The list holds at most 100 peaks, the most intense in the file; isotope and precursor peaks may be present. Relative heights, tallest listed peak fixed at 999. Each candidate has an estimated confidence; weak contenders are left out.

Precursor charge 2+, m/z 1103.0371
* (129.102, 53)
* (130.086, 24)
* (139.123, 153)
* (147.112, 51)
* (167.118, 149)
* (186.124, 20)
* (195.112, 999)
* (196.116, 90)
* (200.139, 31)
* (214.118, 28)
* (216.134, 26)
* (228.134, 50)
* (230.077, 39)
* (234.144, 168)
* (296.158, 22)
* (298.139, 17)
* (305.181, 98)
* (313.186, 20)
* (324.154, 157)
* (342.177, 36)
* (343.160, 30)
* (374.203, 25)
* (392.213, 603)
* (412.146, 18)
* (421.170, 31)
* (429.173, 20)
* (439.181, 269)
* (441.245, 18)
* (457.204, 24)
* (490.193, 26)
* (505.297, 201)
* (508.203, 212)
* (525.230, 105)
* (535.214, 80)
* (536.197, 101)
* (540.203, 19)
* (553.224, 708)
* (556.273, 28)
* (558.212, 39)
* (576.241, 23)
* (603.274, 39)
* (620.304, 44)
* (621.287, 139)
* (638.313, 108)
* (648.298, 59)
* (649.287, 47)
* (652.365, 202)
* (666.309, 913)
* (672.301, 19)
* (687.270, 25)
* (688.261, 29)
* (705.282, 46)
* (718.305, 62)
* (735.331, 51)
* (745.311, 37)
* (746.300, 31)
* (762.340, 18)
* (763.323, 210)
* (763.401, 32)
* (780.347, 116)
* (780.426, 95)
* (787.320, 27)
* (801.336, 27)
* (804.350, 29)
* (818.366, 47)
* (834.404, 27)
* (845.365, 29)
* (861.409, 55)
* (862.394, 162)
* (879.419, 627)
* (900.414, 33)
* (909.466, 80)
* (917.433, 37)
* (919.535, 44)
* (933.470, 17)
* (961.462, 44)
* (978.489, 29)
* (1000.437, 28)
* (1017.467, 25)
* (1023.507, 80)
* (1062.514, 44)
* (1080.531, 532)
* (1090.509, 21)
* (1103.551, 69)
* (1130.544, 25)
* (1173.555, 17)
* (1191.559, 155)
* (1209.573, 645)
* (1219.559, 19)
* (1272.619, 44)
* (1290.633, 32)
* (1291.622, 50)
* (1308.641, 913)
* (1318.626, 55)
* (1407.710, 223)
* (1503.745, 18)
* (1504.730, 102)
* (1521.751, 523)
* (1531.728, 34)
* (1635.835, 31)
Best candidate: ADAAPDEKVLDSGFREIEN(deam)K (confidence 0.40)
Observed mass: 2204.060 Da
Matched peaks:
129.10  y1-18
130.09  y1-17
147.11  y1
780.35  b8-18
879.42  b9-18
1062.51  y9-18
1080.53  y9
1290.63  y11-18
1291.62  y11-17
1308.64  y11
1407.71  y12

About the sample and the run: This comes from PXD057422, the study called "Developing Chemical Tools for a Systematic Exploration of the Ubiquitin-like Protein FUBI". Source organism: Homo sapiens. Experimental condition: strain: HEK293T; material: cell lysate pulldown; extract: neutravidin affinity pulldown. The protein sample was treated with trypsin for digestion. What were the spectra measured on? Orbitrap Exploris 480. Fragment peaks have been charge-reduced to 1+ wherever their charge could be determined.